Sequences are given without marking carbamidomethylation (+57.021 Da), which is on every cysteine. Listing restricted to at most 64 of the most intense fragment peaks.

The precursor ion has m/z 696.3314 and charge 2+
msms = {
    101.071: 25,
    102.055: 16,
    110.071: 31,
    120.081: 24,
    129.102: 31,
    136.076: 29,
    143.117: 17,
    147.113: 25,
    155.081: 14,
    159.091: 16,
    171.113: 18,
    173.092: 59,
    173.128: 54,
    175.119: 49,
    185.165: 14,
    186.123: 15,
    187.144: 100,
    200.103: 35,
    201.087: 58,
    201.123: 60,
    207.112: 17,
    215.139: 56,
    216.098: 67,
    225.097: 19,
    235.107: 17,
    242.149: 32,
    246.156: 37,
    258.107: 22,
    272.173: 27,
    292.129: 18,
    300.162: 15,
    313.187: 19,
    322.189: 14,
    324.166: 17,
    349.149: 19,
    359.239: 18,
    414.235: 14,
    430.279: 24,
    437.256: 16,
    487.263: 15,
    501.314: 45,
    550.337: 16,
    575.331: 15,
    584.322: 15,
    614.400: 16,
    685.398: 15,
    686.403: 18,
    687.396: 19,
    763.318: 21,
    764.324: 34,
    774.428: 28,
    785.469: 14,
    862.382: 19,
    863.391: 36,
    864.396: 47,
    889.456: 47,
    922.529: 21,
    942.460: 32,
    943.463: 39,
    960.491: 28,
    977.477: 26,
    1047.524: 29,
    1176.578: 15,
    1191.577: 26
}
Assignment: AEGSSADCIAALAR [0.99]
Monoisotopic mass: 1390.6511 Da
Explained intensity: 30%
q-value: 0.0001
Neutral mass: 1390.648 Da
Stretches of unproven order: A1-E2
What each peak is: 102.055: E immonium | 173.092: a2 | 175.119: y1 | 201.087: b2 | 246.156: y2 | 258.107: b3 | 359.239: y3 | 430.279: y4 | 501.314: y5 | 614.400: y6 | 774.428: y7 | 889.456: y8 | 943.463: y9-NH3 | 960.491: y9 | 1047.524: y10 | 1191.577: y12

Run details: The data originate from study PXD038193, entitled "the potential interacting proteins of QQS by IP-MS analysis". The biological material was derived from Arabidopsis thaliana. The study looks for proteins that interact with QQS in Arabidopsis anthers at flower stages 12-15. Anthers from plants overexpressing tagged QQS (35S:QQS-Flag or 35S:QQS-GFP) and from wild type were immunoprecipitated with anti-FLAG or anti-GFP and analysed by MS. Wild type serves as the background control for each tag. Recorded for this sample: material: anthers; time: flower stage 12-15; genotype: QQS overexpression (35S:QQS-Flag); extract: anti-FLAG immunoprecipitation. Proteins were proteolysed with trypsin. The instrument in this experiment was LTQ; ions were fragmented by HCD.